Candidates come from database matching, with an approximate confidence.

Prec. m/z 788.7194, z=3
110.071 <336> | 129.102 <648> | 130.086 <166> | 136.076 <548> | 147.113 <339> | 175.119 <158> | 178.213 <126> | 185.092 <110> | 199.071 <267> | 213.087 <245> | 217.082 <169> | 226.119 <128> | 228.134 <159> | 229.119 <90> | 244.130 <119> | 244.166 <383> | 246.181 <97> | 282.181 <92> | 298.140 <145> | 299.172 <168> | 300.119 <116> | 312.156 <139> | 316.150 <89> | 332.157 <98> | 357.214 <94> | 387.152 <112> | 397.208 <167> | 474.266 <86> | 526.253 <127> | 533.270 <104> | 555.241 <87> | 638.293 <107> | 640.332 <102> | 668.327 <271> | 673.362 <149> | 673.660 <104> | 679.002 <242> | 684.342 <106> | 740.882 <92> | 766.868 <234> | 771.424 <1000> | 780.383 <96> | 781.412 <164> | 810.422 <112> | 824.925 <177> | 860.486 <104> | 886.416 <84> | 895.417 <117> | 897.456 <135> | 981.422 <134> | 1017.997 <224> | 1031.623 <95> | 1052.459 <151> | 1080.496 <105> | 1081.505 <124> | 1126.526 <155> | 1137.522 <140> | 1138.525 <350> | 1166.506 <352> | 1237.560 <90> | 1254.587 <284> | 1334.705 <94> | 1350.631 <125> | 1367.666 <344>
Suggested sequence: ESLPN(deam)SSPAIIQNDSHAQNNVK
Probability correct: 99%
Alternatives: none found
Calculated monoisotopic mass: 2363.1353 Da
Error: +0.4 ppm
Matched intensity: 41%
Bonds covered: 13 of 21
Neutral mass: 2363.136 Da
Residues the ladder does not order: E1-S2, P4-S7, P8-A9, N13-D14, A17-Q18
Peak identities: 110.071 imm(H); 129.102 y1-H2O; 130.086 y1-NH3; 147.113 y1; 199.071 b2-H2O; 217.082 b2; 246.181 y2; 282.181 internal PAI; 300.119 internal PN(deam)S; 312.156 b3-H2O; 387.152 internal PN(deam)SS; 474.266 y4; 555.241 internal PN(deam)SSPA; 673.362 y6; 679.002 y19+++; 684.342 y12++; 740.882 y13++; 810.422 y7; 824.925 y15++; 897.456 y8; 1017.997 y19++; 1126.526 y10; 1237.560 y11-NH3; 1254.587 y11; 1350.631 y12-NH3; 1367.666 y12

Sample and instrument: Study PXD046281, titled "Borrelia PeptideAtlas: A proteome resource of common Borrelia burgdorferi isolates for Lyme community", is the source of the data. The biological source of the sample is Borreliella burgdorferi. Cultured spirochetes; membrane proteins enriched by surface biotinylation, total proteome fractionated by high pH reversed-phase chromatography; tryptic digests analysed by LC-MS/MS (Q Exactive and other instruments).